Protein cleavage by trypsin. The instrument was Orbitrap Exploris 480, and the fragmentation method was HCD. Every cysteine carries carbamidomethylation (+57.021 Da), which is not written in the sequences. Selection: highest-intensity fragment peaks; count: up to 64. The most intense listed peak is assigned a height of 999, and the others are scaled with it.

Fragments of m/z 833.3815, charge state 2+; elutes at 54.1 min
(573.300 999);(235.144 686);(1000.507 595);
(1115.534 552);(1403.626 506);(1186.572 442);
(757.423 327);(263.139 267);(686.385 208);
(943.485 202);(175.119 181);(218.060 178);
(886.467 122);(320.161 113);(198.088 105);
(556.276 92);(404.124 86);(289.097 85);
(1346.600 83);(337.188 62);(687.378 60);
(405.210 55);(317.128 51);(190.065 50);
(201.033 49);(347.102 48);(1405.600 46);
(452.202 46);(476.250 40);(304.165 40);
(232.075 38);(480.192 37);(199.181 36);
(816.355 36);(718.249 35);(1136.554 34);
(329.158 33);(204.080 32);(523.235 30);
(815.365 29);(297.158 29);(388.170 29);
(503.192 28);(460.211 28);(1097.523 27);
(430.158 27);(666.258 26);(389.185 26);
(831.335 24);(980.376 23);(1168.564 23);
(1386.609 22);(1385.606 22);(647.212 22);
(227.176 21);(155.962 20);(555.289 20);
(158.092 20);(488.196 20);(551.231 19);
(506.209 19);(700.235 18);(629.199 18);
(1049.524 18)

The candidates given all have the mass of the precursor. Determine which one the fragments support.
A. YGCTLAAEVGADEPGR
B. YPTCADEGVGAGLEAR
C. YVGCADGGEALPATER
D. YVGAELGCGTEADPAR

Answer: C
Matched b and y ions by option: 1 for A, 1 for B, 20 for C and 5 for D.

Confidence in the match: secure
Annotated peaks: 573.300: y5, 235.144: a2, 1000.507: y10, 1115.534: y11, 1403.626: y14, 1186.572: y12, 757.423: y7, 263.139: b2, 686.385: y6, 943.485: y9, 175.119: y1, 218.060: GC internal, 886.467: y8, 320.161: b3, 556.276: y5-NH3, 404.124: GCAD internal, 289.097: GCA internal, 1346.600: y13, 405.210: y3, 317.128: VGC internal, 190.065: GC-CO internal, 347.102: CAD internal, 476.250: y4, 304.165: y2, 232.075: CA internal, 480.192: b4, 204.080: CA-CO internal, 523.235: a5, 1097.523: y11-H2O, 666.258: b6, 980.376: b10, 1168.564: y12-H2O, 1386.609: y14-NH3, 1385.606: y14-H2O, 555.289: y5-H2O, 158.092: y1-NH3, 551.231: b5